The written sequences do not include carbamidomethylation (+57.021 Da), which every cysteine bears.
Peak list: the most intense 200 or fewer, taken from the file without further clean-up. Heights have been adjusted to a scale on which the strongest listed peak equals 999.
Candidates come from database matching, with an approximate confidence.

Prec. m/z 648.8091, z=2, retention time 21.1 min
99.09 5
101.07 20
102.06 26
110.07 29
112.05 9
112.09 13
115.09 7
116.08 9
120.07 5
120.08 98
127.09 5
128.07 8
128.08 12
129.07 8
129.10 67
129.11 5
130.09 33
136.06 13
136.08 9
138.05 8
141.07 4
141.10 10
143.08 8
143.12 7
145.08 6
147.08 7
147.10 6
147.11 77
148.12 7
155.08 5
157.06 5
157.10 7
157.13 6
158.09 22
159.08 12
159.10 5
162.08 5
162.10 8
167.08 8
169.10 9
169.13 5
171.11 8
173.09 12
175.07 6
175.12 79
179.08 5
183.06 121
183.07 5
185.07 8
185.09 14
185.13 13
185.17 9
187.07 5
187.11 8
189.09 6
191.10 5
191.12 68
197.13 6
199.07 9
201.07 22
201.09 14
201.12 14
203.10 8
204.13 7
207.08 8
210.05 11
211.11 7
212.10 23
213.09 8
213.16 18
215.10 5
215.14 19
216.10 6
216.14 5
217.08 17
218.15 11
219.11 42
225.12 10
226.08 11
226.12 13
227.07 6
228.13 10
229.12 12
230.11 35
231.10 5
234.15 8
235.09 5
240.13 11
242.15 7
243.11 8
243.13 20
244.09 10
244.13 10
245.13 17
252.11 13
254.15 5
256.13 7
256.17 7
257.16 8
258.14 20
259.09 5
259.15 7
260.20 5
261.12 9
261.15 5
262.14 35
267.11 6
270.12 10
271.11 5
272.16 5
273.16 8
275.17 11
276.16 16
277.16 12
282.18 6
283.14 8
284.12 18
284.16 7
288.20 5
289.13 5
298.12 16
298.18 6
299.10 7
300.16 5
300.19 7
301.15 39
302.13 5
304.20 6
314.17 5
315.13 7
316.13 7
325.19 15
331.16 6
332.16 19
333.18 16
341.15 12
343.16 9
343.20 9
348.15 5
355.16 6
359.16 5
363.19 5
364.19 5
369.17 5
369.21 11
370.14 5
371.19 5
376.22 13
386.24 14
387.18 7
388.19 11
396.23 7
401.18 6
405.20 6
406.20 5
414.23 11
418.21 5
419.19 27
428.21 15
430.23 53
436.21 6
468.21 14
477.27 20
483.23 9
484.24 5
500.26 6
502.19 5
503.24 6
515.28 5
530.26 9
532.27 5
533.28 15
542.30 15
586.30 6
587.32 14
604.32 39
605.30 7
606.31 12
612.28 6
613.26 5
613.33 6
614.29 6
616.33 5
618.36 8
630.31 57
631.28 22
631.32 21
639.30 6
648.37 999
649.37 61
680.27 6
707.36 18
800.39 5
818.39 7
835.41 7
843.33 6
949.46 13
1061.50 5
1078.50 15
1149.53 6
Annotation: 101.07 -> immonium Q, 102.06 -> immonium E, 120.08 -> immonium F, 129.10 -> y1-18, 130.09 -> y1-17, 147.11 -> y1, 148.12 -> y1+i, 191.12 -> a2, 219.11 -> b2, 257.16 -> y2-18, 258.14 -> y2-17, 259.15 -> y2-17+i, 275.17 -> y2, 315.13 -> int(AEN), 331.16 -> int(TTQ), 341.15 -> int(QTE-18), 348.15 -> b3, 359.16 -> int(QTE), 376.22 -> y3, 418.21 -> y7^2, 477.27 -> y4, 606.31 -> y5, 707.36 -> y6, 818.39 -> y7-17, 835.41 -> y7, 949.46 -> y8, 1078.50 -> y9, 1149.53 -> y10
Match: FAENQTETTQK [0.99]
Modifications: none
Formula: C54H85N15O22
Calculated mass: 1295.5994 Da
Mass error: +3.3 ppm
Backbone bonds with an ion: 10 of 10
Protein match: Major sperm protein (CELE_W03D8.5, Q1XFY6)
Position in protein: 59-69
Observed mass: 1295.604 Da
Residues whose order the peaks leave open: none

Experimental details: Organisms in this study: Caenorhabditis elegans and Homo sapiens. Proteins were proteolysed with trypsin. Run on Q Exactive HF, fragmented with HCD.